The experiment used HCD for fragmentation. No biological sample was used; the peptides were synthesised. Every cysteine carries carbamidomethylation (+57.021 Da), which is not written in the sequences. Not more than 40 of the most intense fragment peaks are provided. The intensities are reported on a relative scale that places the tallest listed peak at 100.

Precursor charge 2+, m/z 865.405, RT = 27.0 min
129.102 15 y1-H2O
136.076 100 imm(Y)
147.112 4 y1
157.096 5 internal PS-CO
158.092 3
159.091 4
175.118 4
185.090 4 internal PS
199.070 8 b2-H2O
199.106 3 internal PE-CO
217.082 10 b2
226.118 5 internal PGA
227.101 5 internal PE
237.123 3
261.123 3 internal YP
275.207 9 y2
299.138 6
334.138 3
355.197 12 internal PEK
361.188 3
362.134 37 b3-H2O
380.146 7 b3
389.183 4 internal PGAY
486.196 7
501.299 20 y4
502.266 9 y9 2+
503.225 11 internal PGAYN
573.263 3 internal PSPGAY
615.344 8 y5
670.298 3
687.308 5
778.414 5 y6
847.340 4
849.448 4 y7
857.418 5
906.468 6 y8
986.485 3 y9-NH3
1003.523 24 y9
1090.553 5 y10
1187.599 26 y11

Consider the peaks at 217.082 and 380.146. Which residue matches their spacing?
Taking the difference yields 163.064, in agreement with tyrosine (Y), residue mass 163.063.

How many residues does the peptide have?
The peptide is 15 residues long.

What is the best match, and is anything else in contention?
DTYYPSPGAYNPEKK
Estimated probability: 0.99

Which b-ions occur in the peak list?
b2 and b3.

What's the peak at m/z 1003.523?
Ion y9 is the peak at m/z 1003.523: the last 9 residues (PGAYNPEKK), charge 1+.

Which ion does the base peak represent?
m/z 136.076 is labelled imm(Y), which refers to the immonium ion of tyrosine.